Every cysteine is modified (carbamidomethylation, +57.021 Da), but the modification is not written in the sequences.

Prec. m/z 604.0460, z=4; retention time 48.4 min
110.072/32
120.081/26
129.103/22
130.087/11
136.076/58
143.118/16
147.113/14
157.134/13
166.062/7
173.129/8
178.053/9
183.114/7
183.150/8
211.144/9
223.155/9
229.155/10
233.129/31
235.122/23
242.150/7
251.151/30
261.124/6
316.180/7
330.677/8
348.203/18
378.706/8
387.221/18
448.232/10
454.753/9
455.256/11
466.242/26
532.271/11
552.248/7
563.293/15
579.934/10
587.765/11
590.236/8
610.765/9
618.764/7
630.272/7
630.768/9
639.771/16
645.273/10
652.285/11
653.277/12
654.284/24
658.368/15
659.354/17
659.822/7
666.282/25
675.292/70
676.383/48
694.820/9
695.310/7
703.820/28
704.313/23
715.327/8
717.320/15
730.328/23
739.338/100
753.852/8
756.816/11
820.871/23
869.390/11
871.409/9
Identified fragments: imm H 110.072; y1-H2O+ 129.103; y1-NH3+ 130.087; imm Y 136.076; y1+ 147.113; a2+ 183.150; b2+ 211.144; internal HL-CO 223.155; internal PY-CO 233.129; internal AVA 242.150; internal HL 251.151; internal PY 261.124; b3+ 348.203; b7-NH3++ 378.706; b7++ 387.221; internal HLTN 466.242; internal PHLTN 563.293; y11++ 618.764; y12-H2O++ 645.273; y12++ 654.284; b6-H2O+ 658.368; b6-NH3+ 659.354; y6-NH3+ 666.282; b6+ 676.383; y13-H2O++ 694.820; y13-NH3++ 695.310; y13++ 703.820; y14-H2O++ 730.328; y14++ 739.338; y15++ 820.871; y16++ 869.390
Ranking:
1. LPHLTNPYAVAMTSYALANAEK with a potassium ion in place of a proton (+37.956 Da); the site is not settled (possible)
Measured neutral mass: 2412.155 Da

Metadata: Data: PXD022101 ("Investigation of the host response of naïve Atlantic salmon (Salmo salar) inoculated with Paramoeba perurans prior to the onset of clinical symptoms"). The sample was prepared from Salmo salar. Sample details: material: blood serum. The protease here was trypsin. Instrument = Q Exactive; fragmentation = HCD.